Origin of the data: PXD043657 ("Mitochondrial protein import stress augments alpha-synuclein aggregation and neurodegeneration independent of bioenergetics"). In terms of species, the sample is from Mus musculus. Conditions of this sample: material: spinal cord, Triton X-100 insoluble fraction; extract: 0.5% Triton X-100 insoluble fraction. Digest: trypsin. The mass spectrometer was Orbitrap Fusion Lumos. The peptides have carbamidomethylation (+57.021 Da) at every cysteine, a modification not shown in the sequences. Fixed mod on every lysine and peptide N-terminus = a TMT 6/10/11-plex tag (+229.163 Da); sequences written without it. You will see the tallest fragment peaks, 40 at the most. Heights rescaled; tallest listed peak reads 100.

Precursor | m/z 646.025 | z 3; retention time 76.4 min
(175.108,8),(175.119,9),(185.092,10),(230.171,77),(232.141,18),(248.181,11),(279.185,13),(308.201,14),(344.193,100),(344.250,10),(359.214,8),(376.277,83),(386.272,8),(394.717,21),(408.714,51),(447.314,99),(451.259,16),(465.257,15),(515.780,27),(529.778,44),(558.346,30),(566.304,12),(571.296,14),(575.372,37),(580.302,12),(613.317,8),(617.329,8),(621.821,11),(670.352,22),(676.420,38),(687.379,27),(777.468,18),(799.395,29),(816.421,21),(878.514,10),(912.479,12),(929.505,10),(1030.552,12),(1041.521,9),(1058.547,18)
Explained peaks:
- y1, 376.277
- y2, 447.314
- y3, 575.372
- y4, 676.420
- y5, 777.468
- y6, 878.514
- b1, 386.272
- b3, 687.379
- b3^2, 344.193
- b4, 816.421
- b4^2, 408.714
- b5, 929.505
- b5^2, 465.257
- b6, 1058.547
- b6^2, 529.778
- b7^2, 580.302
- y3-NH3, 558.346
- b3-NH3, 670.352
- b4-NH3, 799.395
- b5-NH3, 912.479
- b6-NH3, 1041.521
- b7-H2O^2, 571.296
- b8-H2O^2, 621.821
- a6, 1030.552
- whole tag, 230.171
ID: RWDELETTTQAK
Est. probability: 99%
Alternative assignments: none close
Mods: only the fixed ones | Share of listed intensity explained: 81% | Cleavages seen: 10 of 11 | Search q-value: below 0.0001 | Source protein: Spectrin beta chain (Sptbn2, Q68FG2) | Order not shown by the fragments: W2-D3